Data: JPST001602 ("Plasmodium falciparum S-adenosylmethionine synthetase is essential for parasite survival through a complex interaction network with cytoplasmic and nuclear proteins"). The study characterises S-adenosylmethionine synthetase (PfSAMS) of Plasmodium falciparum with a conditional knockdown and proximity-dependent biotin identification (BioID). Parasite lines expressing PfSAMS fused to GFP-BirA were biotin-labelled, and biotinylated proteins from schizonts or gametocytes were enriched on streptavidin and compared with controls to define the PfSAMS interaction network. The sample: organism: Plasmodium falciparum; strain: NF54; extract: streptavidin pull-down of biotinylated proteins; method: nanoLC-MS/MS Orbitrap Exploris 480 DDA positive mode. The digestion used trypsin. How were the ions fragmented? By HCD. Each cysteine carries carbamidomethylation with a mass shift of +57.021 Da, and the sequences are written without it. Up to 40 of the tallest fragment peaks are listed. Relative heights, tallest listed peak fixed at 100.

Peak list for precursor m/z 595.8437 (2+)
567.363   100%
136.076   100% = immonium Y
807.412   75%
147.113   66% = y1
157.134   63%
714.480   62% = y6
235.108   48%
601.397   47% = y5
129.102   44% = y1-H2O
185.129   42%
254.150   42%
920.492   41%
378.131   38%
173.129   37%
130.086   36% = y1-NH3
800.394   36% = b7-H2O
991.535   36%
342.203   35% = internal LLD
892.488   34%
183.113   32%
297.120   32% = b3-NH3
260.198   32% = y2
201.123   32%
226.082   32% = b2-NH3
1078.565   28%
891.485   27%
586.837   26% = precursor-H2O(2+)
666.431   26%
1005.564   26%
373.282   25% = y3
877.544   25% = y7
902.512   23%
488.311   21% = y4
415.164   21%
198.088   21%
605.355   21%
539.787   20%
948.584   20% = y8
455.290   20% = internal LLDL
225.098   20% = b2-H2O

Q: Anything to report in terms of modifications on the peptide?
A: No, nothing to report.

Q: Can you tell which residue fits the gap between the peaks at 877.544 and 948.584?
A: The residue mass of alanine (A) is 71.037, which matches the gap of 71.040.

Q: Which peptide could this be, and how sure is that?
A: QNAYLLDLLK (99%)

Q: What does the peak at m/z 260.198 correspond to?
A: The peak at m/z 260.198 is the ion y2, which here means the last 2 residues (LK), charge 1+.

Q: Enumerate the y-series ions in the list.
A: y1, y2, y3, y4, y5, y6, y7 and y8.

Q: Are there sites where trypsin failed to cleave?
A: No missed cleavages.

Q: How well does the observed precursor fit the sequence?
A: Theory gives m/z 595.8426; the error is then +1.8 ppm.